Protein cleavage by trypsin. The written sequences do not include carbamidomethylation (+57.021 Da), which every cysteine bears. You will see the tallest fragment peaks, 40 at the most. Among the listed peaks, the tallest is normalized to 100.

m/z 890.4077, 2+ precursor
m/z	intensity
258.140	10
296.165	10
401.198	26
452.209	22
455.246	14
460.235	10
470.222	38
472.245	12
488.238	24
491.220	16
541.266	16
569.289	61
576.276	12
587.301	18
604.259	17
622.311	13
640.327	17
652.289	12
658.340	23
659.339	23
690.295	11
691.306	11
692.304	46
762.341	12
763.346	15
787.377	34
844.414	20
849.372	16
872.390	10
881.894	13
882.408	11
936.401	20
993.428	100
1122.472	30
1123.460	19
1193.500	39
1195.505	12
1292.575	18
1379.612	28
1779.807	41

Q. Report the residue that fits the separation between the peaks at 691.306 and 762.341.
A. Observed difference: 71.035. Matching residue: alanine (A). Residue mass: 71.037.

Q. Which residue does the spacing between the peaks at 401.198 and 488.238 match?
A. They sit 87.040 apart, and that matches serine (S) (residue mass 87.032).

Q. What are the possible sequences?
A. {"ATEVSVAEGSSASGGGDNGK": "99%"}

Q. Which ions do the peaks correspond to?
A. 401.198 b4+, 470.222 b5-H2O+, 488.238 b5+, 569.289 b6-H2O+, 587.301 b6+, 604.259 y7+, 640.327 b7-H2O+, 658.340 b7+, 690.295 y16++, 691.306 y8+, 762.341 y9+, 787.377 b8+, 844.414 b9+, 849.372 y10+, 881.894 p-NH3++, 936.401 y11+, 993.428 y12+, 1122.472 y13+, 1193.500 y14+, 1292.575 y15+, 1379.612 y16+, 1779.807 p+

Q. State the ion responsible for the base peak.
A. That peak, m/z 993.428, is y12+: the last 12 residues (GSSASGGGDNGK), charge 1+.

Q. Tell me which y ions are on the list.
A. y7, y8, y9, y10, y11, y12, y13, y14, y15 and y16.